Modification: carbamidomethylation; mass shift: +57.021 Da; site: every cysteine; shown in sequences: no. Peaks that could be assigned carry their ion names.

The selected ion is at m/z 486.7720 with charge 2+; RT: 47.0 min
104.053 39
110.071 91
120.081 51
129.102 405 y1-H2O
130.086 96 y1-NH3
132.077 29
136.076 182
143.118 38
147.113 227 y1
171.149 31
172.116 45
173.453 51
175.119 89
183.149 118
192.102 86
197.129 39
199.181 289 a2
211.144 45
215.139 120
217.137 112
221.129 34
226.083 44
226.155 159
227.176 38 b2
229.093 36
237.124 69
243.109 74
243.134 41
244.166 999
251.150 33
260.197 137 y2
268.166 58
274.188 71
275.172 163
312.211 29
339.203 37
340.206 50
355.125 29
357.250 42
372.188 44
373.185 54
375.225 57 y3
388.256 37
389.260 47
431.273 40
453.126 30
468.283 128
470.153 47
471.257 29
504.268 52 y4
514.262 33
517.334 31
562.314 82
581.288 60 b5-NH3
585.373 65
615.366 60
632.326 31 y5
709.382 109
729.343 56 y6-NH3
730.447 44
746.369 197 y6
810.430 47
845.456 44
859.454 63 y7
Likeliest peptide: IINQEDLK
Estimated confidence: almost certain
Chemical formula: C42H73N11O15 | Calculated monoisotopic mass: 971.5288 Da | Precursor mass error: +0.7 ppm | Intensity explained: 29% | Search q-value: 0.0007 | Source protein: Multifunctional fusion protein (rph, D5RCS6) | Position in protein: 236-243 | Precursor neutral mass: 971.529 Da | Residues the ladder does not order: none

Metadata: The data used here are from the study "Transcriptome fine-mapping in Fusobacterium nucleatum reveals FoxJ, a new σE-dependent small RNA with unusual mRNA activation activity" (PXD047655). Sample origin: Fusobacterium nucleatum subsp. nucleatum ATCC 23726. Experimental condition: strain: ATCC 23726; material: cells; genome: NZ_CP028109.1. enzyme=trypsin. Spectra from Orbitrap Fusion, fragmentation method HCD.